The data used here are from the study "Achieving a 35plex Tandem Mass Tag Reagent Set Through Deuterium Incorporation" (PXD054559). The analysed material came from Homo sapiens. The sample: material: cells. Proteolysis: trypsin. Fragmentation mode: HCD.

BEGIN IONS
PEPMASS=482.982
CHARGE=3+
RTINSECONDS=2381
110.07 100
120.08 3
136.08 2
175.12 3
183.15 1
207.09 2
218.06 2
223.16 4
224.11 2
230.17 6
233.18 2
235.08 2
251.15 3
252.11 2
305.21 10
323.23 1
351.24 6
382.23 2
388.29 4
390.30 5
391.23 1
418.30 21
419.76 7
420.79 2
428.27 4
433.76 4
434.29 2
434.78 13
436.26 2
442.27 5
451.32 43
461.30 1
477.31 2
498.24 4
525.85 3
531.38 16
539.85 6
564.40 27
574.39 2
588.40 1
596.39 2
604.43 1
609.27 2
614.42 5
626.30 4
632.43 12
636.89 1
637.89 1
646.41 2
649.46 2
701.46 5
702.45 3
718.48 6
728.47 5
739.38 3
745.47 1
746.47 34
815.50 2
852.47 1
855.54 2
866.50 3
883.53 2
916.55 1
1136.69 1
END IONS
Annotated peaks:
y1	451.32
y2	564.40
y3	701.46
y3++	351.24
y4	815.50
y5	916.55
b1	418.30
b2	531.38
b3	632.43
b4	746.47
b5	883.53
b5++	442.27
b3-H2O	614.42
b4-H2O	728.47
b5-NH3	866.50
b5-NH3++	433.76
a1	390.30
a3	604.43
a4	718.48
a5	855.54
prec-NH3+++	477.31
internal HL-CO	223.16
internal NH-CO	224.11
internal HL	251.15
internal NH	252.11
imm H	110.07
cleaved tag	305.21
What it could be:
1) (+304.21)-LLTNHLK(+304.21) 0.99
PTMs: a TMTpro tag on the N-terminus and a TMTpro tag on K7; Theoretical neutral mass: 1445.9215 Da; Matched intensity: 76%; Backbone bonds with an ion: 6 of 6; Measured neutral mass: 1445.924 Da; Order not shown by the fragments: none